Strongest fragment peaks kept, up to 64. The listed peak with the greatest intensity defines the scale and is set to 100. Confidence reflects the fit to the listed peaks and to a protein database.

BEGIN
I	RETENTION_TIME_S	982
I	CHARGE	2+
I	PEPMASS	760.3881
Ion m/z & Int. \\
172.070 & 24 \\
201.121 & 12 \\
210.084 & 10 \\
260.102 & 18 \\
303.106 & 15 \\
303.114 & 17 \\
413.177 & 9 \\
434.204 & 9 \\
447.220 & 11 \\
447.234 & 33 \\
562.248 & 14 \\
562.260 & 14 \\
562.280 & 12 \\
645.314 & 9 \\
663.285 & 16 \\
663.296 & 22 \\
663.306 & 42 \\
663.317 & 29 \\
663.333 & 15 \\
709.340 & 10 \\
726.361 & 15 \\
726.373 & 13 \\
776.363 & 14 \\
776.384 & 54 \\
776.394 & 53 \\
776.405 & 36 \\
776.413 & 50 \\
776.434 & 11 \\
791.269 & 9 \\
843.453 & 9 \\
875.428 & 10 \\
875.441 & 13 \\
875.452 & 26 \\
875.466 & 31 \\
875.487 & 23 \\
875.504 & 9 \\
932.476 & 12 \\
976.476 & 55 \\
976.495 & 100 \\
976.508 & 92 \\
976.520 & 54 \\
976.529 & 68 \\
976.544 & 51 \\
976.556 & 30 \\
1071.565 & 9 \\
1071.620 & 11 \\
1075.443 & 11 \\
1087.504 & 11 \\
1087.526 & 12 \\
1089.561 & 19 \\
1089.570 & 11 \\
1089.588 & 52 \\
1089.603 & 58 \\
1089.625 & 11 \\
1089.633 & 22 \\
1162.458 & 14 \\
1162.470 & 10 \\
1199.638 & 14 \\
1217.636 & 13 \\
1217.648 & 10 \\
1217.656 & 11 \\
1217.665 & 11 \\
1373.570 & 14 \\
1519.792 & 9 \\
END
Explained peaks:
447.234 y4
562.260 y5 +D
663.306 y6 +T
776.394 y7 +L
875.452 y8 +V
976.508 y9 +T
1089.588 y10 +L
1217.648 y11 +Q
172.070 b2 +GN
303.114 b3 +M
645.314 b6 +QLT
1071.565 y10-H2O
1199.638 y11-H2O
726.361 b7-H2O
Candidate: GNMQLTVLTDRSQG
Estimated confidence: near certain
Theoretical neutral mass: 1518.7460 Da | Precursor mass error: +10.3 ppm | Share of listed intensity explained: 27% | Bond coverage: 9 of 13 | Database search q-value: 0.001 | Protein: Lysosomal alpha-mannosidase (MAN2B1, O00754) | Precursor neutral mass: 1518.762 Da

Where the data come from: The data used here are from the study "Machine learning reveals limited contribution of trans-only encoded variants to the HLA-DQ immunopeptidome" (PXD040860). Sample source (organism): Homo sapiens. The sample: run type: fraction series; strain: IHW09060; material: HLA-homozygous B lymphoblastoid cells; medium: RPMI with 15% fetal bovine serum and sodium pyruvate; extract: HLA-DQ-bound peptides (SPVL3 antibody affinity eluate); fraction: RP-HPLC fraction 20. Protease treatment was omitted before the peptides were measured. Data were collected on TripleTOF 5600.